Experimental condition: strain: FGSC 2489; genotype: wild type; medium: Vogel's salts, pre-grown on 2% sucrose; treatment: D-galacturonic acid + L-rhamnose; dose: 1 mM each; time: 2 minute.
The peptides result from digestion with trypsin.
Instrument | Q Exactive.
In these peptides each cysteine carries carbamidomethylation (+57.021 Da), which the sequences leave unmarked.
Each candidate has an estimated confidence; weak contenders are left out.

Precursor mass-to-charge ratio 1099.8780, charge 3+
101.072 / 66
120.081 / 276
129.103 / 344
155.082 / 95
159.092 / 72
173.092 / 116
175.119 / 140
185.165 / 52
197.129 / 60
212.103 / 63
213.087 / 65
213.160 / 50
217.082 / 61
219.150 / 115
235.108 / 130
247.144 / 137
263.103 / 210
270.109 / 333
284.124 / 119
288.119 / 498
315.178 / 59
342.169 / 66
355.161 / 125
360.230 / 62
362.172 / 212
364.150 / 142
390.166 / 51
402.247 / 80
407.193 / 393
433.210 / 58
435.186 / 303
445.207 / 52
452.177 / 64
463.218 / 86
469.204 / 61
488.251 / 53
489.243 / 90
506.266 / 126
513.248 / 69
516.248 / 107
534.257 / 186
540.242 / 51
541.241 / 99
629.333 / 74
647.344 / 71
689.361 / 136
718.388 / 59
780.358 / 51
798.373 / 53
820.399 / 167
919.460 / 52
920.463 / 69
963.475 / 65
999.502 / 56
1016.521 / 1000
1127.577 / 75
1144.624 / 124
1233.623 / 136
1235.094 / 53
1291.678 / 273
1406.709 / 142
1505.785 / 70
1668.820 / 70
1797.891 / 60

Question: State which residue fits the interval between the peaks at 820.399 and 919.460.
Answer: The separation is 99.061, consistent with valine (V) at residue mass 99.068.

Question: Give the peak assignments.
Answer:
120.081	imm. F
155.082	b(2)-18
159.092	imm. W
173.092	b(2)
175.119	y(1)
185.165	int(VL-28)
197.129	int(PV)
212.103	int(NP)
213.087	int(PD)
213.160	int(VL)
217.082	int(TD)
219.150	int(FV-28)
235.108	int(DF-28)
247.144	int(FV)
263.103	int(DF)
270.109	b(3)-18
284.124	int(PDA)
288.119	b(3)
355.161	int(PDAA)
360.230	int(FVL)
362.172	int(DFV)
364.150	int(TDF)
402.247	y(3)
407.193	a(4)
435.186	b(4)
463.218	int(TDFV)
488.251	int(DFKP)
516.248	b(5)-18
534.257	b(5)
541.241	int(PDAAW)
629.333	b(6)-18
647.344	b(6)
689.361	y(6)
718.388	b(7)
820.399	y(7)
919.460	y(8)
963.475	y(16)^2+
999.502	y(9)-17
1016.521	y(9)
1127.577	y(19)^2+
1144.624	y(10)
1233.623	y(21)^2+
1291.678	y(11)
1406.709	y(12)
1505.785	y(13)
1668.820	y(14)
1797.891	y(15)

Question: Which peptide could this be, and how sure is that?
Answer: ATDFVLANPDAAWKEYVDFKPVMGTELNR 0.99

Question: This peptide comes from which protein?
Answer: 4-amino-5-hydroxymethyl-2-methylpyrimidine phosphate synthase (nmt-1, A7UXC1), residues 227 to 255.

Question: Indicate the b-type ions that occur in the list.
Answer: b2, b3, b4, b5, b6 and b7.

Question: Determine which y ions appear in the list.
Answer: y1, y3, y6, y7, y8, y9, y10, y11, y12, y13, y14, y15, y16, y19 and y21.